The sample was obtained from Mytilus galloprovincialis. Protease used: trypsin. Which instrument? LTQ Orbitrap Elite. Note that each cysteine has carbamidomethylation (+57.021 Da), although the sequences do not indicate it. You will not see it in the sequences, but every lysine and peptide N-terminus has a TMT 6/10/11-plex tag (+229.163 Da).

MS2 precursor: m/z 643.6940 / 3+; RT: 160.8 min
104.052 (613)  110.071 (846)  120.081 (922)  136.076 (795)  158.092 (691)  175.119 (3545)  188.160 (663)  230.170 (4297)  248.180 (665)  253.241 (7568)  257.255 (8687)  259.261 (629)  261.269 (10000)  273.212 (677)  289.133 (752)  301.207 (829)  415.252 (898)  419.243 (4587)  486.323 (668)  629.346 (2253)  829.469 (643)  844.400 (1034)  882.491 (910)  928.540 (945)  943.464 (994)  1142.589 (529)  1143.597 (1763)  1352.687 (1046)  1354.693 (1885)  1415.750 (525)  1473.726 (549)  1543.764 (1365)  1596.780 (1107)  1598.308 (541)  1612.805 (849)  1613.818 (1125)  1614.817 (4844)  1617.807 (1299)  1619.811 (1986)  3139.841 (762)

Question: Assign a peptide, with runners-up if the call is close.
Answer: ANVDKVFYDLMR
Certainty: 99%

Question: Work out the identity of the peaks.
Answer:
* 104.052 = imm(M)
* 120.081 = imm(F)
* 136.076 = imm(Y)
* 158.092 = y1-NH3
* 175.119 = y1
* 230.170 = whole tag
* 273.212 = a1
* 289.133 = y2-NH3
* 301.207 = b1
* 415.252 = b2
* 419.243 = y3
* 486.323 = a3
* 629.346 = b4
* 844.400 = y6
* 943.464 = y7
* 1415.750 = y9

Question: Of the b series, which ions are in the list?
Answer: b1, b2 and b4.

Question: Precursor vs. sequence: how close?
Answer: Theoretical m/z 643.6938; mass error +0.3 ppm.

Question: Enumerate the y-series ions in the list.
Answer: y1, y3, y6, y7 and y9.

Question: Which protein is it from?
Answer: small monomeric GTPase (MGAL_10B004323, A0A8B6BKG8), residues 166 to 177.